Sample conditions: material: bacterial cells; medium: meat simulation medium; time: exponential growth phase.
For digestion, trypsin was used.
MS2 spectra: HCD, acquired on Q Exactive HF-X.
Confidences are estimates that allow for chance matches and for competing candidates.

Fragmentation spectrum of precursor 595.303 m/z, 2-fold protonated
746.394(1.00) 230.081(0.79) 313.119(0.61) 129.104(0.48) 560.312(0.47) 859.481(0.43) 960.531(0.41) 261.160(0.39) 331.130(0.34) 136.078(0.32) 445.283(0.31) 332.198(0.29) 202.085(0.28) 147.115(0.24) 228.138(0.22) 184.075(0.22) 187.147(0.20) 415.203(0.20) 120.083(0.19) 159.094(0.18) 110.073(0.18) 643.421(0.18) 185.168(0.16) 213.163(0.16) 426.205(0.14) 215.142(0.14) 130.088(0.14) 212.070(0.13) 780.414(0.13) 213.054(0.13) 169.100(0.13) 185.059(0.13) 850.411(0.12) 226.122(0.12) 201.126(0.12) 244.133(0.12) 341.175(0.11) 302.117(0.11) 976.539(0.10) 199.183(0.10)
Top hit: NDTLWDLANK
Chance of being right: 0.99
Molecular formula: C52H80N14O18
Calculated mass: 1188.5775 Da
Share of listed intensity explained: 74%
Cleavages seen: 8 of 9
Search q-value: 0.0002
Protein's organism: Brochothrix thermosphacta
Stretches of unproven order: N1-D2
Ions assigned: y(1)-H2O (129.104), y(1)-NH3 (130.088), y(1) (147.115), imm W (159.094), int. TL-CO (187.147), a(2) (202.085), b(2)-H2O (212.070), b(2)-NH3 (213.054), int. TL (215.142), b(2) (230.081), y(2)-NH3 (244.133), y(2) (261.160), int. WD (302.117), b(3)-H2O (313.119), b(3) (331.130), y(3) (332.198), int. LWD (415.203), b(4)-H2O (426.205), y(4) (445.283), y(5) (560.312), y(6) (746.394), y(7) (859.481), y(8) (960.531)